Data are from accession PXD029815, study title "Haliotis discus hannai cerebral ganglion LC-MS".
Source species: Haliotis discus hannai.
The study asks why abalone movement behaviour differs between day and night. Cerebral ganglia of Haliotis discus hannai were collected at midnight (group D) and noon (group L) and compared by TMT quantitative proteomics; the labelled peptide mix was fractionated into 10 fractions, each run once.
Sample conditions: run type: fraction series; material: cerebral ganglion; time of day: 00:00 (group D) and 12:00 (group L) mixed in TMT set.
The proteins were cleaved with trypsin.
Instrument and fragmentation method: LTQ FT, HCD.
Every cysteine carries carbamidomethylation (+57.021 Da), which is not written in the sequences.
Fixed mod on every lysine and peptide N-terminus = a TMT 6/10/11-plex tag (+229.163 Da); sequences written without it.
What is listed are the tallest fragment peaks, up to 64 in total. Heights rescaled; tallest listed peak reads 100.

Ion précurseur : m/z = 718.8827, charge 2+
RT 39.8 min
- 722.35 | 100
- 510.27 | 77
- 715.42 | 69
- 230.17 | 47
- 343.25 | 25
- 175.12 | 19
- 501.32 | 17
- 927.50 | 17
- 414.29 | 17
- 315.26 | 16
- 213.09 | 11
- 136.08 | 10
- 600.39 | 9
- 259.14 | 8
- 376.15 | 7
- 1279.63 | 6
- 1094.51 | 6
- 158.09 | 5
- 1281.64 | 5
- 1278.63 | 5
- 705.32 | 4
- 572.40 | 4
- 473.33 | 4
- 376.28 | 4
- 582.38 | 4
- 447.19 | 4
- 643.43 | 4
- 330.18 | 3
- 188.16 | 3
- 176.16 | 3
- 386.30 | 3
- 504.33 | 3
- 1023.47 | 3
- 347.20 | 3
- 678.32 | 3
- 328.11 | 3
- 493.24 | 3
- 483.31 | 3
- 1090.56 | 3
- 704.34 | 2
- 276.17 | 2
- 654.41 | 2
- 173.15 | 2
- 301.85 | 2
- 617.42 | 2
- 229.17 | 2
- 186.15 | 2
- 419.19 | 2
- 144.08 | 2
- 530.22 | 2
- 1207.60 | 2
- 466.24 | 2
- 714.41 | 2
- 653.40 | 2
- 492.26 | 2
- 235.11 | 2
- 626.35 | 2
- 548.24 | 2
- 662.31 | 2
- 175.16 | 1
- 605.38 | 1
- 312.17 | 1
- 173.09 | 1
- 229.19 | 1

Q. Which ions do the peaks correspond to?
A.
175.12 → y1 +R
276.17 → y2 +T
347.20 → y3 +A
510.27 → y4 +Y
722.35 → y6 +PD
419.19 → y7++ +D
1023.47 → y9 +SV
1094.51 → y10 +A
343.25 → b1 +L
414.29 → b2 +A
501.32 → b3 +S
600.39 → b4 +V
715.42 → b5 +D
927.50 → b7 +PD
1090.56 → b8 +Y
158.09 → y1-NH3
259.14 → y2-NH3
330.18 → y3-NH3
492.26 → y4-H2O
493.24 → y4-NH3
704.34 → y6-H2O
705.32 → y6-NH3
483.31 → b3-H2O
582.38 → b4-H2O
315.26 → a1
386.30 → a2
473.33 → a3
572.40 → a4
173.09 → internal AT
213.09 → internal DP
235.11 → internal YA
328.11 → internal DPD
376.15 → internal PDY
447.19 → internal PDYA
548.24 → internal PDYAT
136.08 → imm. Y
230.17 → intact tag

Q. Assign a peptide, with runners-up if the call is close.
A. LASVDPDYATR
Confidence: very strong, 99%
Other possibilities: -

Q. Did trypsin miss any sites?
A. Missed cleavages: none.